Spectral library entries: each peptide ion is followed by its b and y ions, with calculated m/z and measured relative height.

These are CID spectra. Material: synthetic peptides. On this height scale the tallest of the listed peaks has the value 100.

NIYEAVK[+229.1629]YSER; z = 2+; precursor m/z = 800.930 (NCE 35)
228.134 : 2 b2
304.162 : 3 y2
391.194 : 16 y3
456.261 : 8 y5++
505.795 : 8 y6++
520.240 : 5 b4
524.305 : 4 b7++
541.314 : 72 y7++
554.257 : 23 y4
591.277 : 9 b5
605.835 : 12 y8++
649.353 : 2 b9++
687.367 : 100 y9++
690.346 : 5 b6
713.874 : 3 b10++
743.909 : 31 y10++
911.515 : 37 y5
1010.583 : 24 y6
1047.604 : 30 b7
1081.620 : 27 y7
1210.663 : 37 y8
1297.699 : 6 b9
1373.726 : 31 y9
1426.742 : 36 b10

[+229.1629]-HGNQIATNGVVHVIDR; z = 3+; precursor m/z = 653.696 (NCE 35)
269.650 : 5 b3++
290.146 : 4 y2
320.182 : 22 y5++
333.680 : 48 b4++
367.229 : 11 b1
369.716 : 11 y6++
390.222 : 34 b5++
403.230 : 19 y3
419.251 : 5 y7++
424.251 : 3 b2
425.740 : 31 b6++
447.761 : 11 y8++
476.264 : 9 b7++
502.298 : 23 y4
504.783 : 8 y9++
533.286 : 12 b8++
538.294 : 14 b3
555.307 : 24 y10++
561.796 : 100 b9++
590.825 : 12 y11++
611.331 : 36 b10++
639.357 : 55 y5
647.367 : 13 y12++
660.865 : 1 b11++
666.352 : 23 b4
711.397 : 2 y13++
729.394 : 31 b12++
738.426 : 68 y6
768.418 : 4 y14++
778.928 : 15 b13++
779.436 : 39 b5
796.929 : 5 y15++
835.470 : 10 b14++
837.494 : 13 y7
850.473 : 21 b6
892.984 : 64 b15++
894.516 : 49 y8
951.521 : 6 b7
1008.559 : 19 y9
1065.564 : 3 b8
1109.606 : 19 y10
1122.585 : 4 b9
1180.643 : 12 y11
1221.654 : 5 b10
1320.722 : 4 b11

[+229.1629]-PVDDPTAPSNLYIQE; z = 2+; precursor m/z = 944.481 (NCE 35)
276.119 : 3 y2
389.203 : 6 y3
426.291 : 2 b2
541.318 : 3 b3
552.266 : 8 y4
656.345 : 9 b4
665.350 : 3 y5
753.398 : 5 b5
779.393 : 3 y6
854.446 : 38 b6
866.425 : 2 y7
925.483 : 100 b7
963.478 : 72 y8
1034.515 : 10 y9
1109.568 : 3 b9
1223.611 : 3 b10
1232.616 : 4 y11
1336.695 : 17 b11
1347.643 : 1 y12
1462.670 : 1 y13
1499.758 : 14 b12
1612.842 : 25 b13

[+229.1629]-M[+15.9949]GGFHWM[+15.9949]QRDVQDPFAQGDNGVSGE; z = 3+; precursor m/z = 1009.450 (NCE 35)
554.749 : 2 b7++
562.247 : 2 y6
638.317 : 1 b4
677.274 : 1 y7
696.829 : 2 b9++
734.295 : 5 y8
754.342 : 4 b10++
775.376 : 3 b5
803.876 : 9 b11++
862.354 : 9 y9
867.906 : 19 b12++
895.901 : 1 y17++
925.419 : 100 b13++
933.391 : 8 y10
959.930 : 2 y18++
961.455 : 3 b6
973.946 : 4 b14++
1033.448 : 2 y19++
1047.480 : 14 b15++
1082.998 : 19 b16++
1126.487 : 1 y20++
1147.028 : 22 b17++
1175.538 : 5 b18++
1177.512 : 27 y12
1195.017 : 1 y21++
1233.052 : 11 b19++
1290.073 : 2 b20++
1292.539 : 3 y13
1318.584 : 2 b21++
1420.598 : 1 y14

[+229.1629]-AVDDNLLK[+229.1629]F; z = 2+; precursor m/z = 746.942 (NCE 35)
301.207 : 12 b1
400.276 : 8 b2
515.303 : 45 b3
523.344 : 21 y2
630.330 : 51 b4
636.428 : 12 y3
664.403 : 100 b8++
749.512 : 1 y4
857.457 : 13 b6
863.555 : 48 y5
970.541 : 15 b7
978.582 : 40 y6
1093.609 : 14 y7
1192.677 : 11 y8

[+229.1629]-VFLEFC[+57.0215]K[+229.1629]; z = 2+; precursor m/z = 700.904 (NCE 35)
329.239 : 38 b1
376.276 : 15 y1
476.307 : 44 b2
536.306 : 32 y2
536.789 : 7 y6++
589.391 : 36 b3
683.375 : 68 y3
718.434 : 48 b4
812.417 : 56 y4
865.502 : 18 b5
925.501 : 42 y5
1025.533 : 9 b6
1072.570 : 100 y6